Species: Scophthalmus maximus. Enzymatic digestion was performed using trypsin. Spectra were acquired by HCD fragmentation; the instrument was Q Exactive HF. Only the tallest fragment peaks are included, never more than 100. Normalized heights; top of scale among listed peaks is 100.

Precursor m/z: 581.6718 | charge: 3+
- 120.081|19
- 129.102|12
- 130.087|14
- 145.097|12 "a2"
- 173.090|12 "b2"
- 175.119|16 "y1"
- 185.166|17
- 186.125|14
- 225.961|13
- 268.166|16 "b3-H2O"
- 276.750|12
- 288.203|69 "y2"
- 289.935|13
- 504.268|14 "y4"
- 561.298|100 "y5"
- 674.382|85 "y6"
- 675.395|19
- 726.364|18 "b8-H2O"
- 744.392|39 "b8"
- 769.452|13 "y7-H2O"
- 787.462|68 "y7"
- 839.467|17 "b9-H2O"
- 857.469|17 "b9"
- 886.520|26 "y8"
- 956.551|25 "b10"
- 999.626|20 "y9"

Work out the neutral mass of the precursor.
In daltons, 1741.994, from (m/z − 1.00728) × 3.

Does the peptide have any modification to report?
No, nothing to report.

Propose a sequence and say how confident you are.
{"ATLTGSNVLVIIGTDIR": 0.99}

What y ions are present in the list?
y1, y2, y4, y5, y6, y7, y8 and y9.

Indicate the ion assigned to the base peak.
m/z 561.298 is due to y5, that is, the last 5 residues (GTDIR), charge 1+.

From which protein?
EGF-like domain-containing protein (SMAX5B_014046, A0A2U9BGW7), residues 2371 to 2387; the same sequence is also encoded elsewhere (other genes: 1).